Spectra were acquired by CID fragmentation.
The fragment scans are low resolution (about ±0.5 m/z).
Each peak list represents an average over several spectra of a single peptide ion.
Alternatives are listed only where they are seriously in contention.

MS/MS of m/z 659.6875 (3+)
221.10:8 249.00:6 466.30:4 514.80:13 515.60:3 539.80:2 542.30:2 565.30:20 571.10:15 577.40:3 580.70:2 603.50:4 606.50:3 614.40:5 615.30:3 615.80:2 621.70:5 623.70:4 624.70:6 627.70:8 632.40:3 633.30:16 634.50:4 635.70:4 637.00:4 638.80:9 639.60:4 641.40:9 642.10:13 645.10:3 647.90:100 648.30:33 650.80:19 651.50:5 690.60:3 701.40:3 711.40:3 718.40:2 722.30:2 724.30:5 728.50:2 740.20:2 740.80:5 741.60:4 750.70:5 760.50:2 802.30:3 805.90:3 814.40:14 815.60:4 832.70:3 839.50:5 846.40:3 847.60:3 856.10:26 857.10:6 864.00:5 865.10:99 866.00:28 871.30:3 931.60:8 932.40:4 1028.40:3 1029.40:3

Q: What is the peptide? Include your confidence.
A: TFTFTIHTPPTSWLISK
Chance of being right: 0.99

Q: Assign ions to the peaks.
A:
221.10 a2
514.80 y9++ or b9-H2O++
565.30 y10++
571.10 y15-H2O+++
690.60 y12++
711.40 b6
814.40 y14++
856.10 y15-H2O++
865.10 y15++
931.60 y8
932.40 y8 iso1

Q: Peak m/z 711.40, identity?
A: Assignment for m/z 711.40: b6, i.e. the first 6 residues (TFTFTI), charge 1+.

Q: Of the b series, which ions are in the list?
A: b6.

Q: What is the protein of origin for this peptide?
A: Large ribosomal subunit protein uL11m (mrpl19, Q9UTK2), residues 66 to 82.

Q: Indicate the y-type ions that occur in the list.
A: y8, y10, y12, y14 and y15.